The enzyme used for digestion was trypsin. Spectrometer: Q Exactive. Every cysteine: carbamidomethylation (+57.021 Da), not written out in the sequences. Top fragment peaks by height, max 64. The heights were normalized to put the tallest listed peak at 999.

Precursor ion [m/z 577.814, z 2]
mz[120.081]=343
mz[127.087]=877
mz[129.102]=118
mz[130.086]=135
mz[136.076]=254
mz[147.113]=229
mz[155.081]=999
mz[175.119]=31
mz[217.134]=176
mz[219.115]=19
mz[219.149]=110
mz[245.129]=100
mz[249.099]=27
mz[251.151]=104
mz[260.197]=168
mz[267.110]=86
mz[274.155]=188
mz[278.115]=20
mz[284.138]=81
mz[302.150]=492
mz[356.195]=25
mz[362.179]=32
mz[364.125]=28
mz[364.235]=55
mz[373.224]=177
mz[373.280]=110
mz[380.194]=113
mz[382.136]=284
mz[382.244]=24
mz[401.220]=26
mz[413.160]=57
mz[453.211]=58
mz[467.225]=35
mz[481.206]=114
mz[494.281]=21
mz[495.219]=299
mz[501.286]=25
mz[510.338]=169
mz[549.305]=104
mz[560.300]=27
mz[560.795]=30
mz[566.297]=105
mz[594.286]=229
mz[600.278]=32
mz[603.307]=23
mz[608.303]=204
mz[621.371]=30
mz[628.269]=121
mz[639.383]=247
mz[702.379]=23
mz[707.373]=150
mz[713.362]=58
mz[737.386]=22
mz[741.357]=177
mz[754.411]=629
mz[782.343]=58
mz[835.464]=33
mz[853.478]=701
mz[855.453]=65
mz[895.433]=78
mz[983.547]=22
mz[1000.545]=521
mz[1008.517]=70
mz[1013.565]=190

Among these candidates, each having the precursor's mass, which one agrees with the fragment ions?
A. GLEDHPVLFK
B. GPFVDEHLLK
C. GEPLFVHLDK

The answer is B. A count of matched b and y ions gives 4 for A, 15 for B and 3 for C.

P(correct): 99%
Matched peaks: imm. F at 120.081, a2 at 127.087, y1-H2O at 129.102, y1-NH3 at 130.086, y1 at 147.113, b2 at 155.081, internal PF-CO at 217.134, internal PF at 245.129, internal EH-H2O at 249.099, internal HL at 251.151, y2 at 260.197, internal EH at 267.110, a3 at 274.155, b3-H2O at 284.138, b3 at 302.150, internal EHL-H2O at 362.179, internal DEH-H2O at 364.125, internal HLL at 364.235, a4 at 373.224, y3 at 373.280, internal EHL at 380.194, internal DEH at 382.136, b4 at 401.220, internal VDEH at 481.206, internal DEHL at 495.219, y4 at 510.338, y9²⁺ at 549.305, y5-H2O at 621.371, y5 at 639.383, y6-NH3 at 737.386, y6 at 754.411, b7 at 782.343, y7-H2O at 835.464, y7 at 853.478, b8 at 895.433, y8 at 1000.545, b9 at 1008.517
Probably co-isolated: GGYMDGHPLTVAEVER, charge 3, m/z 577.61; its peaks: y1 at 175.119, b3 at 278.115, y5 at 603.307, y6 at 702.379, y9 at 1013.565